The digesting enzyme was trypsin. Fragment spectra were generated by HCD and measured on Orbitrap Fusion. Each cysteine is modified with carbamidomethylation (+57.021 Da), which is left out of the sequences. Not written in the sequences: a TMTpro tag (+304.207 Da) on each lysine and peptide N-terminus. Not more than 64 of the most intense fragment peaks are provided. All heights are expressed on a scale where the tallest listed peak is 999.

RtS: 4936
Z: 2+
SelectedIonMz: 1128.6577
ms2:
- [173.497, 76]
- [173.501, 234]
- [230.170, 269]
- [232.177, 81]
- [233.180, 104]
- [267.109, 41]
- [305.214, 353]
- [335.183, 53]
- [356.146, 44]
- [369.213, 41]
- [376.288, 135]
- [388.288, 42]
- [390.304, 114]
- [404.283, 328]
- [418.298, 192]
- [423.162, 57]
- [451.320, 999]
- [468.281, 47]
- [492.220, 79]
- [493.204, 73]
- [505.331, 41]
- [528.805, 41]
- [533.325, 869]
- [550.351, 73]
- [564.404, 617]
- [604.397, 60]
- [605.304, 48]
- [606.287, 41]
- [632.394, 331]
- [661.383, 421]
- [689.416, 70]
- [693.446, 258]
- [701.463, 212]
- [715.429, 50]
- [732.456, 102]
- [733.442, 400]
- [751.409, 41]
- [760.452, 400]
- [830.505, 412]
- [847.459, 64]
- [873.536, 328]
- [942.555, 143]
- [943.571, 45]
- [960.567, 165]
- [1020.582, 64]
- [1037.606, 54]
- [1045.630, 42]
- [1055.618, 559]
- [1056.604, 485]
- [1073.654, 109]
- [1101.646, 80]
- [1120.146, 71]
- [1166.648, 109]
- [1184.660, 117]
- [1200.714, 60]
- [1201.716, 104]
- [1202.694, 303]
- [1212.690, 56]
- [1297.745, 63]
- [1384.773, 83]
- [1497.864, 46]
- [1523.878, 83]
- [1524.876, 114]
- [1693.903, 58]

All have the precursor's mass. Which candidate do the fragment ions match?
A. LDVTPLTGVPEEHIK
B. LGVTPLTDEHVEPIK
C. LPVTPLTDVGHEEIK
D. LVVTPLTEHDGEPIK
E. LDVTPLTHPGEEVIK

Which one? A, LDVTPLTGVPEEHIK. Matched b and y ions per candidate: 13 for A, 4 for B, 5 for C, 3 for D and 10 for E.

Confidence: very high, 99%
Explained peaks: {"y1": 451.32, "b2": 533.33, "y2": 564.40, "y6": 1056.60, "b4": 733.44, "tag ion": 305.21, "b3": 632.39, "y3": 701.46, "b1": 418.30, "y11 M+1": 1524.88, "a1": 390.30, "a8": 1073.65, "y11": 1523.88, "b8": 1101.65, "internal PEEH": 493.20, "p-NH3²⁺": 1120.15, "b9": 1200.71, "a3": 604.40, "y8": 1212.69, "b4-H2O": 715.43, "internal PLTGV": 468.28, "b6": 943.57, "internal PEE": 356.15, "internal EH": 267.11, "a2": 505.33, "internal PEEHI": 606.29, "internal PLTG": 369.21}